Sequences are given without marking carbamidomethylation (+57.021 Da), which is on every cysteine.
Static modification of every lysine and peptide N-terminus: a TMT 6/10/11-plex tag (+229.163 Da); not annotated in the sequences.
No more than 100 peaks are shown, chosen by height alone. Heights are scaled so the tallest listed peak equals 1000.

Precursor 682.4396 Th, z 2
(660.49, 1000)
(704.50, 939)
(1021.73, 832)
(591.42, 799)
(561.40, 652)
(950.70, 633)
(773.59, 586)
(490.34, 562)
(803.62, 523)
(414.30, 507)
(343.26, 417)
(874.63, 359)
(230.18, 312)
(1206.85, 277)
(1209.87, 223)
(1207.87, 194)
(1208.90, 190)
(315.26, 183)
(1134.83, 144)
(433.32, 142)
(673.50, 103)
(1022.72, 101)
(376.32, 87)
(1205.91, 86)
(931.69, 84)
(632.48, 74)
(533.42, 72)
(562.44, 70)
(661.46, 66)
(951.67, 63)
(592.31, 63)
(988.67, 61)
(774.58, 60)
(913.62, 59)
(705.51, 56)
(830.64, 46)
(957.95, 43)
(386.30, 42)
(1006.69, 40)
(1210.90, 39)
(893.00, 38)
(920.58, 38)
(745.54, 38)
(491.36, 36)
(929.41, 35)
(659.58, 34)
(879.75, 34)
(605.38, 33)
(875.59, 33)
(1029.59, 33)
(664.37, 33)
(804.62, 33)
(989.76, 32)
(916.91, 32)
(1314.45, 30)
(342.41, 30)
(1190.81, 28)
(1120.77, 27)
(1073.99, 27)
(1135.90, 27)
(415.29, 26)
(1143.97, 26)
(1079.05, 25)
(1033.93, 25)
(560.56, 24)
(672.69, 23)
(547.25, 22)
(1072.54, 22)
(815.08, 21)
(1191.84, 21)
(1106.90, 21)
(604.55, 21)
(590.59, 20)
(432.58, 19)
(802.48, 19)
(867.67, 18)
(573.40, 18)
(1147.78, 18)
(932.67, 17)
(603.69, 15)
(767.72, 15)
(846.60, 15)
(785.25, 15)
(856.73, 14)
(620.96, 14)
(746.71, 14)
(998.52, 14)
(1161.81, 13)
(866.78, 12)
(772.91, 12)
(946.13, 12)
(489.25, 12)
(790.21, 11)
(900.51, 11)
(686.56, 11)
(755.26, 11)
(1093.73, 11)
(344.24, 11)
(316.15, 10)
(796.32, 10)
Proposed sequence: IAFVITGGK
Confidence: almost certain
PTMs: only the fixed ones; Molecular formula: C59[13C]8H112N12[15N]2O15; Monoisotopic mass: 1362.8641 Da; Precursor error: +0.4 ppm; Share of listed intensity explained: 77%; Protein: Collagen alpha-3(VI) chain (COL6A3, P12111); Residues: 1746-1754; Cleavage: one end was not made by the enzyme; Order not shown by the fragments: none
Fragment assignments: b4 660.49, y5 704.50, y8 1021.73, y4 591.42, b3 561.40, y7 950.70, b5 773.59, y3 490.34, y6 803.62, b2 414.30, b1 343.26, b6 874.63, a1 315.26, y2 433.32, precursor-H2O(2+) 673.50, y8+i 1022.72, y1 376.32, b7 931.69, a4 632.48, a3 533.42, b3+i 562.44, b4+i 661.46, y7+i 951.67, y4+i 592.31, b8 988.67, b5+i 774.58, b7-H2O 913.62, y5+i 705.51, a2 386.30, a5 745.54, y3+i 491.36, b6+i 875.59, y6+i 804.62, b8+i 989.76

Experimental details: Derived from Homo sapiens. The sample was digested using trypsin. How were the spectra acquired? On Orbitrap Fusion, using CID. MS2 resolution: low (0.5 m/z tolerance).